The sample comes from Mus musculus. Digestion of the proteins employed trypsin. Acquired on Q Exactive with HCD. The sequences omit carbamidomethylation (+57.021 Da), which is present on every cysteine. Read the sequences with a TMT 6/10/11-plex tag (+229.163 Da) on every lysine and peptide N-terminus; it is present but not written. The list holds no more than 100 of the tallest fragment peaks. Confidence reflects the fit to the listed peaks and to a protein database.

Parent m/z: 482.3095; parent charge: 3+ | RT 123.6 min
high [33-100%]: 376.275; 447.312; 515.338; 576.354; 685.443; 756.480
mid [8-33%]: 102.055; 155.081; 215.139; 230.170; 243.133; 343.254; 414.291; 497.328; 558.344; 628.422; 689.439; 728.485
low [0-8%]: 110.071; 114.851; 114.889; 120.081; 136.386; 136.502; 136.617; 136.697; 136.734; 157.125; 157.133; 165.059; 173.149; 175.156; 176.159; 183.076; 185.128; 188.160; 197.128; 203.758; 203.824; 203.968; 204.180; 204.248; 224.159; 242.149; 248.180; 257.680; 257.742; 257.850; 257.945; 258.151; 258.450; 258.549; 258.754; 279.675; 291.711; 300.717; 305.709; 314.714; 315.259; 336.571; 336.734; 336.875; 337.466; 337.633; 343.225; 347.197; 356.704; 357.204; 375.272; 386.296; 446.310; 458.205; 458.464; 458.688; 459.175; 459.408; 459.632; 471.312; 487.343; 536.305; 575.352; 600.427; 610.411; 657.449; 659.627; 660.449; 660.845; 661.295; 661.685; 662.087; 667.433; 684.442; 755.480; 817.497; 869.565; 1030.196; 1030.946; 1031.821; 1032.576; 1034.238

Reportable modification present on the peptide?
None.

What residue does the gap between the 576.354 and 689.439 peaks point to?
The gap is 113.085, which matches leucine or isoleucine (L/I), residue mass 113.084.

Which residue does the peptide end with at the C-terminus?
Lysine [K].

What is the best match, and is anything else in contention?
1) LATLGALEAK 99%

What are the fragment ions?
102.055 imm E
157.133 AL-CO internal
185.128 AL internal
197.128 TL-H2O internal
215.139 TL internal
224.159 y2^2
230.170 intact tag
242.149 LGA internal
243.133 LE internal
279.675 y3-H2O^2
315.259 a1
343.254 b1
376.275 y1
386.296 a2
414.291 b2
447.312 y2
487.343 a3
497.328 b3-H2O
515.338 b3
558.344 y3-H2O
576.354 y3
600.427 a4
610.411 b4-H2O
628.422 b4
657.449 a5
667.433 b5-H2O
685.443 b5
689.439 y4
728.485 a6
756.480 b6
817.497 y6
869.565 b7

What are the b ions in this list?
b1, b2, b3, b4, b5, b6 and b7.